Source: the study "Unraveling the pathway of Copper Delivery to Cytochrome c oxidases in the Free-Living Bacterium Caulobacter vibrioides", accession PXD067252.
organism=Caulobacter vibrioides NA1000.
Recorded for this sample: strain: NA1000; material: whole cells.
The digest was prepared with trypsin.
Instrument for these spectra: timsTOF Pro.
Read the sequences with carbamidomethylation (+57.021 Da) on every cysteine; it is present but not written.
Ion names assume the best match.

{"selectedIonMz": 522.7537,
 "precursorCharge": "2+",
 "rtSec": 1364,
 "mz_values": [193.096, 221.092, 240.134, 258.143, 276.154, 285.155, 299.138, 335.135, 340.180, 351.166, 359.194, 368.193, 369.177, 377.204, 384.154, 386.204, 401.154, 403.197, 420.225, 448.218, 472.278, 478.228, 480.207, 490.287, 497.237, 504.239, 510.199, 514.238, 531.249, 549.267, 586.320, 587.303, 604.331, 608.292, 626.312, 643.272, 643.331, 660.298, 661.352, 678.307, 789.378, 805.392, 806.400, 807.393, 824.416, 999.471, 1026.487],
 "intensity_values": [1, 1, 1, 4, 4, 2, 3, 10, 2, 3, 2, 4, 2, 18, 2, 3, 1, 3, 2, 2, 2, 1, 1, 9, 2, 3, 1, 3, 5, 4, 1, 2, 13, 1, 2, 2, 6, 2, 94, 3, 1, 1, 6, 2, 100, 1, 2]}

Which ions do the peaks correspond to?
276.154 -> y2, 377.204 -> y3, 490.287 -> y4, 604.331 -> y5, 661.352 -> y6, 824.416 -> y7, 221.092 -> b2, 384.154 -> b3, 258.143 -> y2-H2O, 359.194 -> y3-H2O, 472.278 -> y4-H2O, 586.320 -> y5-H2O, 587.303 -> y5-NH3, 806.400 -> y7-H2O, 807.393 -> y7-NH3, 193.096 -> a2, 514.238 -> p-NH3(2+), 285.155 -> int GNL, 335.135 -> int YGN, 386.204 -> int GNLT, 448.218 -> int YGNL

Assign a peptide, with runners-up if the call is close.
1. GYYGNLTEK | 0.99